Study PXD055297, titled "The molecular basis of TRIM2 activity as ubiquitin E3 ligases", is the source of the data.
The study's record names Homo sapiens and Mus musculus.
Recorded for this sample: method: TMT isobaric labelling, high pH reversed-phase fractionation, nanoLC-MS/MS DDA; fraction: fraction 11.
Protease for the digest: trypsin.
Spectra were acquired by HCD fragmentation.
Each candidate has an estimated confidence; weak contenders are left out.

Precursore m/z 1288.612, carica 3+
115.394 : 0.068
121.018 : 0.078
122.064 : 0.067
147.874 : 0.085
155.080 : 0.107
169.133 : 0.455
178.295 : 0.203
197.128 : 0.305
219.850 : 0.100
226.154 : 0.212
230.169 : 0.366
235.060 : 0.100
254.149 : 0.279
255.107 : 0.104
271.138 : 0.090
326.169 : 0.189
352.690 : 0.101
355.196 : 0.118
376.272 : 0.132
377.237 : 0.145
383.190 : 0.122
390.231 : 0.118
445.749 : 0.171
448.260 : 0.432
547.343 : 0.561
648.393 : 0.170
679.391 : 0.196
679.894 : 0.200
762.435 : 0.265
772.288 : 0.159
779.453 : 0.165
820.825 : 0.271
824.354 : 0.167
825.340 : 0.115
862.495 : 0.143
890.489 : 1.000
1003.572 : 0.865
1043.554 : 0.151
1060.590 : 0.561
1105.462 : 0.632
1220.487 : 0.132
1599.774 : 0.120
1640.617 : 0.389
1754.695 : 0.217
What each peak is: y4 = 448.260 | y7 +TC(cam)D = 824.354 | y10 +GSH = 1105.462 | y11 +D = 1220.487 | y13²⁺ +C(cam)Y = 772.288 | y14 +P = 1640.617 | y14²⁺ = 820.825 | y15 +N = 1754.695 | b1 +(tmt)-F = 377.237 | b3 +AV = 547.343 | b4 +T = 648.393 | b5 +N = 762.435 | b6 +Q = 890.489 | b7 +I = 1003.572 | b8 +G = 1060.590 | b8-NH3 = 1043.554 | a6 = 862.495 | int. GP = 155.080 | int. PV-CO = 169.133 | int. PV = 197.128 | int. GPV = 254.149 | int. GVN = 271.138 | int. PVE = 326.169 | int. SAPV = 355.196 | int. GPVE = 383.190 | tag ion = 230.169
Rank 1: (tmt)-FAVTNQIGPVEVDSAPVGVNPC(cam)YDGSHTC(cam)DTTAR (0.90)
Elemental formula: C161[13C]4H256N45[15N]O57S2; Calculated monoisotopic mass: 3862.8093 Da; Explained intensity: 78%; Backbone bonds with an ion: 14 of 33; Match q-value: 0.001; Precursor neutral mass: 3862.814 Da; Stretches of unproven order: A2-V3, P9-V19, C22-Y23, G25-H27, T28-D30, T31-R34